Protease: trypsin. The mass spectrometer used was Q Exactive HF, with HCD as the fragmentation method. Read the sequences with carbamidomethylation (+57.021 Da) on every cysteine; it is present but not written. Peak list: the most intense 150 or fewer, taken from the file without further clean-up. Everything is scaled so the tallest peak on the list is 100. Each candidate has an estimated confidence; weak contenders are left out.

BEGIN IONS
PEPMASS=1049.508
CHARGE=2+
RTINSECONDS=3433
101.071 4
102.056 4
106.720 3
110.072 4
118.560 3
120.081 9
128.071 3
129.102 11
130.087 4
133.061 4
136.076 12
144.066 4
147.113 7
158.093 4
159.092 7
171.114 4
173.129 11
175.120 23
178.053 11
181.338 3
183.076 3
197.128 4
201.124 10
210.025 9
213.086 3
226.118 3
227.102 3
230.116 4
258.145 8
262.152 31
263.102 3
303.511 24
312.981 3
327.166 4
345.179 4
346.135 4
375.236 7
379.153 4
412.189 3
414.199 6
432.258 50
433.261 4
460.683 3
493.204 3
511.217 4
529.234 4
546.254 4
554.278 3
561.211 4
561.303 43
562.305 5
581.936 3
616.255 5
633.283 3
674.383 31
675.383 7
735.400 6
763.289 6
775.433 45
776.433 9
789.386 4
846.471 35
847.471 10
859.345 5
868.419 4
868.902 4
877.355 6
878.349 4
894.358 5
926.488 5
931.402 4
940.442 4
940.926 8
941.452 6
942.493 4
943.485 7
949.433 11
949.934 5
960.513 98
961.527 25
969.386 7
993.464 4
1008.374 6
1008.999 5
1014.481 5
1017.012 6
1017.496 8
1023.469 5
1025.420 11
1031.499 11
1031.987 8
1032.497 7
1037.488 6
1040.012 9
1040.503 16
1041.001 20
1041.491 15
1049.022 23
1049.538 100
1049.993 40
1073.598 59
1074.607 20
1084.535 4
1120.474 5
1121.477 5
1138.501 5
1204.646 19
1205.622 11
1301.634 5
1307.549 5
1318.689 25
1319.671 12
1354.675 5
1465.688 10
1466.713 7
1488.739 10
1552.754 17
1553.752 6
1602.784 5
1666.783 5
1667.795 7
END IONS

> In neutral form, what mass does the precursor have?
Applying (m/z − 1.00728) × 2 yields 2097.001 Da.

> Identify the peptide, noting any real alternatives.
SLGSSNSM(+15.99)NMINATLEGLSR [almost certain, 99%]

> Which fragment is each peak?
960.513,y9
1073.598,y10
432.258,y4
775.433,y7
561.303,y5
846.471,y8
262.152,y2
674.383,y6
1318.689,y12
175.120,y1
1041.001,p-H2O++ isotope
1074.607,y10 isotope
1204.646,y11
1552.754,y14
1040.503,p-H2O++
173.129,a2
949.433,y18++
1025.420,b10
847.471,y8 isotope
201.124,b2
776.433,y7 isotope
1017.496,p-CH4SO++
940.926,y18-NH3++
258.145,b3
1667.795,y15 isotope
943.485,y9-NH3
375.236,y3
675.383,y6 isotope
877.355,b9-NH3
1008.374,b10-NH3
414.199,b5-H2O
763.289,b8-NH3
1553.752,y14 isotope
949.934,y18++ isotope
1301.634,y12-NH3
894.358,b9
1121.477,b11-NH3
1138.501,b11
562.305,y5 isotope
616.255,b7-NH3
1120.474,b11-H2O
1666.783,y15
433.261,y4 isotope
158.093,y1-NH3
327.166,b4-H2O
529.234,b6-NH3
546.254,b6
102.056,imm. E
868.419,y16-H2O++
868.902,y16-NH3++
345.179,b4
940.442,y18-H2O++
346.135,int GSSN
171.114,int LG
942.493,y9-H2O
633.283,b7

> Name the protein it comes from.
Small ribosomal subunit protein uS5 (rpsE, A0ABT6TC60, Cohnella hashimotonis), residues 126 to 145.

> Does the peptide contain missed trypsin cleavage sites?
Missed cleavages: none.

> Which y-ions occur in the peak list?
y1, y2, y3, y4, y5, y6, y7, y8, y9, y10, y11, y12, y14, y15 and y18.